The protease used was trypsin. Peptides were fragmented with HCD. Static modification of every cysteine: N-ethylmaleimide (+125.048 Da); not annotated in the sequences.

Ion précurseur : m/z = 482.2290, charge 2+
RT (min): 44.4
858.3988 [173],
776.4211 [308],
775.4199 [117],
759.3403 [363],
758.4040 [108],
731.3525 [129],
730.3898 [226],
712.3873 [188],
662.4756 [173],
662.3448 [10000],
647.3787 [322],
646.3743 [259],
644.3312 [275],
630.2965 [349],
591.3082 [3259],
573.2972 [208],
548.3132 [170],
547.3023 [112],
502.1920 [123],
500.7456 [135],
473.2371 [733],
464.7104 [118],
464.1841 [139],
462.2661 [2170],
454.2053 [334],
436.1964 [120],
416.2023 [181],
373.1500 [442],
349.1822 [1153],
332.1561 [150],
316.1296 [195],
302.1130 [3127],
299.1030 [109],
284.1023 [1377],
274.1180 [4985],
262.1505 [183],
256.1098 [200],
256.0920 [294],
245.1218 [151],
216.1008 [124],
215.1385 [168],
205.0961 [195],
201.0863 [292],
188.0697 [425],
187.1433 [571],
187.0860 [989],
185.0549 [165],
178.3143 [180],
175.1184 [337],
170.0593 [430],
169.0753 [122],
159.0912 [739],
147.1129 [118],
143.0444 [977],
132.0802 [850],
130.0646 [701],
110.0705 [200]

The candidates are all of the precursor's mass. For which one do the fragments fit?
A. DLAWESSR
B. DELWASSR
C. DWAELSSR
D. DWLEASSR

C; DWAELSSR. Looking at matched b and y ions, we get 3 for A, 3 for B, 9 for C and 5 for D.

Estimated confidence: almost certain
Ions assigned: 159.0912 (W immonium), 175.1184 (y1), 201.0863 (internal AE), 245.1218 (y2-NH3), 262.1505 (y2), 274.1180 (a2), 284.1023 (b2-H2O), 302.1130 (b2), 332.1561 (y3-NH3), 349.1822 (y3), 373.1500 (b3), 416.2023 (y7-NH3++), 462.2661 (y4), 502.1920 (b4), 573.2972 (y5-H2O), 591.3082 (y5), 644.3312 (y6-H2O), 662.3448 (y6)